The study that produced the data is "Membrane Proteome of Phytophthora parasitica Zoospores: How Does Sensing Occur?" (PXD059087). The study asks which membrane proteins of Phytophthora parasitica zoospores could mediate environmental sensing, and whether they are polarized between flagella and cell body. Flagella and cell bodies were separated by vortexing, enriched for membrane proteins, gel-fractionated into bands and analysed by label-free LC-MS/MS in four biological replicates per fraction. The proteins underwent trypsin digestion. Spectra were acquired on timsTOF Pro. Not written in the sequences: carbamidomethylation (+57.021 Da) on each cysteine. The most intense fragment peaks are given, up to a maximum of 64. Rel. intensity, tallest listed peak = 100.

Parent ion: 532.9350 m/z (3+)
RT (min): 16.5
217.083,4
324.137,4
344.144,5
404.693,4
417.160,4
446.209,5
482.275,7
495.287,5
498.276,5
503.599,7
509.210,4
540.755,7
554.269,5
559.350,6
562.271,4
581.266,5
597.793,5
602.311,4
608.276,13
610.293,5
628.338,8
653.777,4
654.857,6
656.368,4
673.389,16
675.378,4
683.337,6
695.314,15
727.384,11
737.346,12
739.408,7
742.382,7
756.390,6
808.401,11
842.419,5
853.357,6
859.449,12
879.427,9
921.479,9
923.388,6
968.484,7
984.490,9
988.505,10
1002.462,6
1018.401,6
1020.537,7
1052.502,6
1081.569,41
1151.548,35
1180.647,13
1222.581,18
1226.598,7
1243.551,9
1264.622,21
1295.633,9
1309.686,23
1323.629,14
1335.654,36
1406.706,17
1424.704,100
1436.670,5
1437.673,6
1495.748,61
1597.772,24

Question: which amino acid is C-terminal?
Alanine, symbol A.

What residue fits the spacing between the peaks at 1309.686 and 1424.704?
That is a gap of 115.018, so it matches aspartate (D) (residue mass 115.027).

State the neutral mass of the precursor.
The expression (m/z − 1.00728) × 3 evaluates to 1595.783 Da.

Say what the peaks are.
  417.160 b4
  482.275 y5
  739.408 y7
  968.484 y9
  1081.569 y10
  1180.647 y11
  1295.633 a12
  1309.686 y12
  1323.629 b12
  1406.706 y13-H2O
  1424.704 y13
  1495.748 y14

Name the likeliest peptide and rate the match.
TADEVINDKEHALAA (99%)

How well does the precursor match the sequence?
Taking 532.9336 as the calculated m/z, the error equals +2.5 ppm.

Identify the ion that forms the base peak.
The peak at m/z 1424.704 comes from y13, that is, the last 13 residues (DEVINDKEHALAA), charge 1+.

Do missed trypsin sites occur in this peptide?
Uncut after K9; total 1.

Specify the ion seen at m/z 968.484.
The peak at m/z 968.484 comes from y9, that is, the last 9 residues (NDKEHALAA), charge 1+.